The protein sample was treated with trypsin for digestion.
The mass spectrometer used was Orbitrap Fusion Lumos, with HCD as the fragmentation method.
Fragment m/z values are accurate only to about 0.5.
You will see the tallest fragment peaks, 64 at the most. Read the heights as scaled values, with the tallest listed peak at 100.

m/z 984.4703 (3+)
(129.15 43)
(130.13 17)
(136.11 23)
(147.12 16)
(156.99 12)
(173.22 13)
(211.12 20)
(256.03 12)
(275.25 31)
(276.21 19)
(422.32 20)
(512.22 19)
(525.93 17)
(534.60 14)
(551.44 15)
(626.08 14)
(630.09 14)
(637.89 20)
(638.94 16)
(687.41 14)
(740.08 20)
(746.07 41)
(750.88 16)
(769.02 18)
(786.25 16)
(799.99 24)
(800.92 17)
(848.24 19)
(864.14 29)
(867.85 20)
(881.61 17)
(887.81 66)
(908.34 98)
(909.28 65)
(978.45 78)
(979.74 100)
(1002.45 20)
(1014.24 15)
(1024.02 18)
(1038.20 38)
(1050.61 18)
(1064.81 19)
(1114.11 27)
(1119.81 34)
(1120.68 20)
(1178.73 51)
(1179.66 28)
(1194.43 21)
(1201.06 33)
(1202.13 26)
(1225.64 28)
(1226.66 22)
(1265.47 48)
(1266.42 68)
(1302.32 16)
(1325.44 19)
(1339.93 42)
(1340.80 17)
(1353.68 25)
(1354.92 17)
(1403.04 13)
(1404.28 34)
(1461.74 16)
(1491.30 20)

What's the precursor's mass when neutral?
The value is 2950.389 Da, the product of (m/z − 1.00728) and 3.

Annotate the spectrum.
mz,ion
147.12,y1
275.25,y2
422.32,y3
551.44,y4
1225.64,y9
1353.68,y10
746.07,y11(2+)
887.81,y13(2+)
908.34,y20(3+)
1050.61,b8
525.93,b8(2+)
1178.73,b9
1461.74,b11
799.99,b12(2+)
864.14,b13(2+)
1002.45,b15(2+)
1038.20,b16(2+)
1119.81,b17(2+)
1201.06,b18(2+)
1265.47,b19(2+)
1403.04,b21(2+)
129.15,y1-18
978.45,parent-18(3+)
136.11,imm(Y)
1179.66,b9 iso1
1226.66,y9 iso1

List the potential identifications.
1. NDQRFEFLQPWHQYNAYYEFKK | very high

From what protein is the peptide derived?
Splicing factor, suppressor of white-apricot homolog (Sfswap, Q3USH5), residues 481 to 502.

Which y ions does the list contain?
y1, y2, y3, y4, y9, y10, y11, y13 and y20.

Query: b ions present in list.
b8, b9, b11, b12, b13, b15, b16, b17, b18, b19 and b21.

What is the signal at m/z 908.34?
m/z 908.34, ion y20(3+), the last 20 residues (QRFEFLQPWHQYNAYYEFKK), charge 3+.